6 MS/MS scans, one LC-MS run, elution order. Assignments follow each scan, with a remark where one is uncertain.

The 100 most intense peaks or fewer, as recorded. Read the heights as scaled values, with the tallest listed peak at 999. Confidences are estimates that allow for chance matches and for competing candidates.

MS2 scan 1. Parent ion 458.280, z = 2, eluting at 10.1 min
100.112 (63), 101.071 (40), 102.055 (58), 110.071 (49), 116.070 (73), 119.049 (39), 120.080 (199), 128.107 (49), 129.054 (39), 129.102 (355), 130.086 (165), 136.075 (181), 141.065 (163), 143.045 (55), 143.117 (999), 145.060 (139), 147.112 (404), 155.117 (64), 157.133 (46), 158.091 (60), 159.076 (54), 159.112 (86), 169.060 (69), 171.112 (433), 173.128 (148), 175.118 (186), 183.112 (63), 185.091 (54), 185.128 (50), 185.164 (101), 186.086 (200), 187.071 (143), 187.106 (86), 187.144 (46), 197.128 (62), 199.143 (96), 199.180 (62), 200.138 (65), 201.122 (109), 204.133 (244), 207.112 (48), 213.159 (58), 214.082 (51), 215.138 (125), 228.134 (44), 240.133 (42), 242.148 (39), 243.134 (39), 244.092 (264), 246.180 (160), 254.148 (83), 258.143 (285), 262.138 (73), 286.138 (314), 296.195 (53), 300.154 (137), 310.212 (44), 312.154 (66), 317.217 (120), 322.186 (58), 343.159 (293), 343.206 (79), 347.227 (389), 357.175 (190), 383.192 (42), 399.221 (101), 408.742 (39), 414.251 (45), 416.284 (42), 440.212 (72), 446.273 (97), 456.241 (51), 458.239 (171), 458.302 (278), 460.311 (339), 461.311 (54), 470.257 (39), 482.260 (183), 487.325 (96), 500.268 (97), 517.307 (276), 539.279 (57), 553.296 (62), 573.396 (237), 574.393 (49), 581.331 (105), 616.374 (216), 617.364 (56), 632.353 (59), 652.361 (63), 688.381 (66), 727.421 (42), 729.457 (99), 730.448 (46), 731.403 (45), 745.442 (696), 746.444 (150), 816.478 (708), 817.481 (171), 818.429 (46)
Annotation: 147.112 y1, 246.180 y2, 347.227 y3, 460.311 y4, 573.396 y5, 745.442 y6, 816.478 y7, 408.742 y7++, 171.112 b2, 343.159 b3, 456.241 b4, 129.102 y1-H2O, 130.086 y1-NH3, 652.361 b6-H2O, 143.117 a2, 357.175 internal AD(cam)I, 399.221 internal D(cam)IL, 470.257 internal AD(cam)IL, 500.268 internal D(cam)ILT, 461.311 y4 isotope, 746.444 y6 isotope, 817.481 y7 isotope
Best candidate: VAD(cam)ILTVK
Certainty: probable, 90%
Mods: carbamidomethylation on D3
Protein: Probable aconitate hydratase, mitochondrial (aco2, Q54XS2)
Protein positions: 238-245
Order not fixed by the main ion series: none

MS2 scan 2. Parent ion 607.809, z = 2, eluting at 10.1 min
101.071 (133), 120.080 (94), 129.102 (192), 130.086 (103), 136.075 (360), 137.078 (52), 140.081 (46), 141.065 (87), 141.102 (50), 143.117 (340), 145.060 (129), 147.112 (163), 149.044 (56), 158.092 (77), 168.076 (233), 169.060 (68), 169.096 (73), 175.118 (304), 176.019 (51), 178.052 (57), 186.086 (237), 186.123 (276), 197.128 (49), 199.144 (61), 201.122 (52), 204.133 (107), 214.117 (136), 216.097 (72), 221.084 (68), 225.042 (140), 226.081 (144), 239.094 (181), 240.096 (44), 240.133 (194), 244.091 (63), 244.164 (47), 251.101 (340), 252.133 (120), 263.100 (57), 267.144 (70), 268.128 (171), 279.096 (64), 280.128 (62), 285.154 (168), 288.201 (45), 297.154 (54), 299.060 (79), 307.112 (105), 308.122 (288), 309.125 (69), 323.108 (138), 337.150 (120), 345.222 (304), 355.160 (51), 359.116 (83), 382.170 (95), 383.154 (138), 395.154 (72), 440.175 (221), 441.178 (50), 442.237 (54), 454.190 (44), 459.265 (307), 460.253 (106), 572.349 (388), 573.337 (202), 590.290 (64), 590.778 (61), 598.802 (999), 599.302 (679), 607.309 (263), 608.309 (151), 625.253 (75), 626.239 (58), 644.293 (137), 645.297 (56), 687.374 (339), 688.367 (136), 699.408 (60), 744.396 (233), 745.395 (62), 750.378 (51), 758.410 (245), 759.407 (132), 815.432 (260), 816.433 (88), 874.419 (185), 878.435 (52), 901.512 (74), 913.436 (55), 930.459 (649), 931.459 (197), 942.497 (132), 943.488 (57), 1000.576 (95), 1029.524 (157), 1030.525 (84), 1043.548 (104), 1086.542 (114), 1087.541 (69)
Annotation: 175.118 y1, 288.201 y2, 345.222 y3, 459.265 y4, 572.349 y5, 744.396 y6, 815.432 y7, 930.459 y8, 1029.524 y9, 1086.542 y10, 186.086 b2, 285.154 b3, 442.237 y4-NH3, 913.436 y8-NH3, 168.076 b2-H2O, 169.060 b2-NH3, 267.144 b3-H2O, 268.128 b3-NH3, 382.170 b4-H2O, 383.154 b4-NH3, 454.190 b5-NH3, 625.253 b6-H2O, 626.239 b6-NH3, 101.071 a1, 158.092 a2, 598.802 p-H2O++, 216.097 internal AD(cam)-CO, 244.091 internal AD(cam), 359.116 internal DAD(cam), 599.302 p-H2O++ isotope, 745.395 y6 isotope, 816.433 y7 isotope, 931.459 y8 isotope, 1030.525 y9 isotope, 1087.541 y10 isotope
Best candidate: QGVDAD(cam)INGLR
Certainty: favoured, 75%

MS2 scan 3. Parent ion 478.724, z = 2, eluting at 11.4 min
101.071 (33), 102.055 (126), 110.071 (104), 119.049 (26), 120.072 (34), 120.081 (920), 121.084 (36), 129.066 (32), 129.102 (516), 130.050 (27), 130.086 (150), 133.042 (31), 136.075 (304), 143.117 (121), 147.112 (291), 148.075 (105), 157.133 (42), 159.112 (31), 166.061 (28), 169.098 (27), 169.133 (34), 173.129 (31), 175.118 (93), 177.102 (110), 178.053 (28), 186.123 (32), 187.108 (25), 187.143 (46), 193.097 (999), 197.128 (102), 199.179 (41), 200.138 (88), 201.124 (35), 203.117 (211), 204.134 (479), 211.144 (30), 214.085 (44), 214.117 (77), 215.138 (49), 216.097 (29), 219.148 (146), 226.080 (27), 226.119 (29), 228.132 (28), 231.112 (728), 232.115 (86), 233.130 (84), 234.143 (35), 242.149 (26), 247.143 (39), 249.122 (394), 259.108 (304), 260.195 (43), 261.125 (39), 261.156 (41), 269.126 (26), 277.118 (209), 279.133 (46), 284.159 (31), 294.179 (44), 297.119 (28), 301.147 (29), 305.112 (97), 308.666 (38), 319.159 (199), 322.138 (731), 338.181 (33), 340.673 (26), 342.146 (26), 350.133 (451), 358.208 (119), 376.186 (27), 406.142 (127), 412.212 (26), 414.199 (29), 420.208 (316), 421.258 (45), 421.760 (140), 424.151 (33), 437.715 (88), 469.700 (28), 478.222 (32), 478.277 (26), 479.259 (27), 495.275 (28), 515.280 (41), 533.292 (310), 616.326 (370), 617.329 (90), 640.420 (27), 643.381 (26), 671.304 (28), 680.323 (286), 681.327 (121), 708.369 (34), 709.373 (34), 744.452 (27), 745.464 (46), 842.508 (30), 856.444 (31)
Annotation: 147.112 y1, 204.134 y2, 319.159 y3, 420.208 y4, 533.292 y5, 680.323 y6, 340.673 y6++, 414.199 y7++, 130.050 b1, 277.118 b2, 424.151 b3, 129.102 y1-H2O, 130.086 y1-NH3, 186.123 y2-H2O, 187.108 y2-NH3, 301.147 y3-H2O, 515.280 y5-H2O, 616.326 y6-CH4SO, 308.666 y6-CH4SO++, 259.108 b2-H2O, 406.142 b3-H2O, 102.055 a1, 249.122 a2, 120.081 imm. F, 121.084 imm. F isotope, 617.329 y6-CH4SO isotope, 681.327 y6 isotope
Best candidate: (ac)-SFM(ox)ITDGK
Certainty: probable, 90%
Mods: acetylation on the N-terminus and oxidation on M3
Order not fixed by the main ion series: none

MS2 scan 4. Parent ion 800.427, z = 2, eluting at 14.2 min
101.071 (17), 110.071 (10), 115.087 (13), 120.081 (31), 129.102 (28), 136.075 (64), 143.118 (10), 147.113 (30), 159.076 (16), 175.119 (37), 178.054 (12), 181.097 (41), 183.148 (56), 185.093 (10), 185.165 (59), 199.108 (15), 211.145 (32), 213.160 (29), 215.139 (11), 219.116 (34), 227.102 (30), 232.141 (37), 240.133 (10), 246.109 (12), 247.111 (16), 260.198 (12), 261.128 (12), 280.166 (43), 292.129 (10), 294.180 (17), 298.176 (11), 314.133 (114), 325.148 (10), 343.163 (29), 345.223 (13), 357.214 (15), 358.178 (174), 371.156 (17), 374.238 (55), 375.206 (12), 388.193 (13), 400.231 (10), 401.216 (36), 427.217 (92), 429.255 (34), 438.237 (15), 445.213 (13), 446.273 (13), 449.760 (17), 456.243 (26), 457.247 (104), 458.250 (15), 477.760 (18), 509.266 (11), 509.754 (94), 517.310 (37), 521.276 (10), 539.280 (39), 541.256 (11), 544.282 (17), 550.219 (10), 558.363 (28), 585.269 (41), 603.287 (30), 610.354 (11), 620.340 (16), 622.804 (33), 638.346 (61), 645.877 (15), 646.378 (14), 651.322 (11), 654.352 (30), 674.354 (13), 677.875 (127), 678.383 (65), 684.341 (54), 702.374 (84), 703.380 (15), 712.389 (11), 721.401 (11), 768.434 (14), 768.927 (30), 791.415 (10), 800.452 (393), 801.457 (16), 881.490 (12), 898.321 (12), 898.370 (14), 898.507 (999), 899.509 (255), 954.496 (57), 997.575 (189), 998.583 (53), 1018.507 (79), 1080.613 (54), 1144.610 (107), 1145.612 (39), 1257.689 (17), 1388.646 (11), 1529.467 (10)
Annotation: 175.119 y1, 232.141 y2, 345.223 y3, 446.273 y4, 517.310 y5, 898.507 y9, 449.760 y9++, 997.575 y10, 1144.610 y11, 1257.689 y12, 677.875 y13++, 721.401 y14++, 159.076 b2, 246.109 b3, 343.163 b4, 456.243 b5, 603.287 b6, 881.490 y9-NH3, 1080.613 y11-CH4SO, 620.340 y12-H2O++, 645.877 y13-CH4SO++, 712.389 y14-H2O++, 325.148 b4-H2O, 438.237 b5-H2O, 539.280 b6-CH4SO, 585.269 b6-H2O, 638.346 b7-CH4SO, 684.341 b7-H2O, 768.434 p-CH4SO++, 791.415 p-H2O++, 183.148 internal PL-CO, 185.093 internal SP, 211.145 internal PL, 215.139 internal TL, 219.116 internal M(ox)V-CO, 247.111 internal M(ox)V, 261.128 internal LM(ox), 280.166 internal SPL-H2O, 298.176 internal SPL, 358.178 internal PLM(ox), 445.213 internal SPLM(ox), 457.247 internal PLM(ox)V, 101.071 imm. Q, 458.250 internal PLM(ox)V isotope, 646.378 y13-CH4SO++ isotope, 899.509 y9 isotope, 998.583 y10 isotope, 1145.612 y11 isotope
Best candidate: TGSPLM(ox)VPVGQATLGR
Certainty: secure, 99%
Mods: oxidation on M6
Protein: ATP synthase F(1) complex catalytic subunit beta, mitochondrial (atp5f1b, Q55CS9)
Protein positions: 178-193
Order not fixed by the main ion series: T1-G2, P8-Q11

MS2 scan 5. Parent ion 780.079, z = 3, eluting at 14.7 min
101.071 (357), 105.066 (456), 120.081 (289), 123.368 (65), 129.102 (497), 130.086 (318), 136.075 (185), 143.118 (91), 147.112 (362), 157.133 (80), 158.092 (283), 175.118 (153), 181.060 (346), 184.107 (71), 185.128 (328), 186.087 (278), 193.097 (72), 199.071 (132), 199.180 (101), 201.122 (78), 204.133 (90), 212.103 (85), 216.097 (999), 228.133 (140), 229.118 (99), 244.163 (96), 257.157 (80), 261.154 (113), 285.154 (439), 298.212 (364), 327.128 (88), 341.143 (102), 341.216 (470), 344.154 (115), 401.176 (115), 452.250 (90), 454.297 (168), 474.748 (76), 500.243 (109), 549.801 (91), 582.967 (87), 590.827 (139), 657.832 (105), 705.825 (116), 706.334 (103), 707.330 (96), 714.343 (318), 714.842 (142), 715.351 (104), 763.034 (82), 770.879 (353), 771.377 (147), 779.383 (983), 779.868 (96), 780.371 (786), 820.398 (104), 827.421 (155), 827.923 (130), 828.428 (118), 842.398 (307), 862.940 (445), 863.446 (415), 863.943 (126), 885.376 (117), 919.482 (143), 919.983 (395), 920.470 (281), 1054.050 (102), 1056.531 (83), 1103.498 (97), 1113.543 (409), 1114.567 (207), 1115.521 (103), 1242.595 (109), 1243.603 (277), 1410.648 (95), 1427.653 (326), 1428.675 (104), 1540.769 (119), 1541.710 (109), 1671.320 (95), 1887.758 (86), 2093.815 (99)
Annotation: 147.112 y1, 261.154 y2, 842.398 y8, 1056.531 y10, 1113.543 y11, 1242.595 y12, 1427.653 y14, 714.343 y14++, 1540.769 y15, 770.879 y15++, 827.421 y16++, 862.940 y17++, 919.482 y18++, 216.097 b2, 344.154 b3, 401.176 b4, 500.243 b5, 129.102 y1-H2O, 130.086 y1-NH3, 1410.648 y14-NH3, 705.825 y14-NH3++, 199.071 b2-NH3, 327.128 b3-NH3, 285.154 internal QGV, 298.212 internal IAL, 341.216 internal LIN, 101.071 imm. Q, 714.842 y14++ isotope, 715.351 y14++ 2nd isotope, 771.377 y15++ isotope, 827.923 y16++ isotope, 828.428 y16++ 2nd isotope, 863.446 y17++ isotope, 863.943 y17++ 2nd isotope, 919.983 y18++ isotope, 1243.603 y12 isotope
Best candidate: SQQGVIALINAEGTIHQGTSANK with an M+1 precursor
Certainty: secure, 99%
Mods: none
Protein: Peptidase S49 domain-containing protein (DDB_G0278333, Q54YA6)
Protein positions: 319-341
Order not fixed by the main ion series: S1-Q2, N10-A11, T14-I15, H16-A21

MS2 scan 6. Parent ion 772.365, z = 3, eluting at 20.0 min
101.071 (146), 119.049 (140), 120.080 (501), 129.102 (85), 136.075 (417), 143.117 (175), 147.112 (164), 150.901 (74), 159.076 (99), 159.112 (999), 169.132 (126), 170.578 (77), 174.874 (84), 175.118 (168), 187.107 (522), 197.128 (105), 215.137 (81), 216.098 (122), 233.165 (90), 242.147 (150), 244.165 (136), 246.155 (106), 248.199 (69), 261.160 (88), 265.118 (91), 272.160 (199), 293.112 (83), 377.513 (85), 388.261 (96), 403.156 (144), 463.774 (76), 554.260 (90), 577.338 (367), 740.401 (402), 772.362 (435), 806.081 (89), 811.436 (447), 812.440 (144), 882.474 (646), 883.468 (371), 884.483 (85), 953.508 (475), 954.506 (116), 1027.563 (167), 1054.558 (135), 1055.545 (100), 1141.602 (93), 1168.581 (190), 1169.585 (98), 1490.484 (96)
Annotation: 175.118 y1, 246.155 y2, 577.338 y5, 740.401 y6, 811.436 y7, 882.474 y8, 953.508 y9, 1054.558 y10, 1168.581 y11, 187.107 b2, 159.112 a2, 772.362 p+++, 216.098 internal NT, 242.147 internal LQ, 101.071 imm. Q, 120.080 imm. F, 136.075 imm. Y, 812.440 y7 isotope, 954.506 y9 isotope, 1169.585 y11 isotope
Best candidate: SVSTDDEGN(deam)LQNTAAAYFALAR
Certainty: favoured, 65%
Alternative assignments: SVSTDDEGNLQ(deam)NTAAAYFALAR [outside chance, 15%]; SVSTDDEGNLQN(deam)TAAAYFALAR [outside chance, 5%]
Protein: Dolichyl-diphosphooligosaccharide--protein glycosyltransferase subunit swp1 (swp1, Q54HG9)
Protein positions: 195-216

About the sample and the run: Organisms in this study: Dictyostelium discoideum and Salmonella enterica subsp. enterica serovar Typhimurium str. 14028S. Conditions of this sample: fraction: gel slice 4. Digestion protease: trypsin. Instrument = Q Exactive; fragmentation = HCD.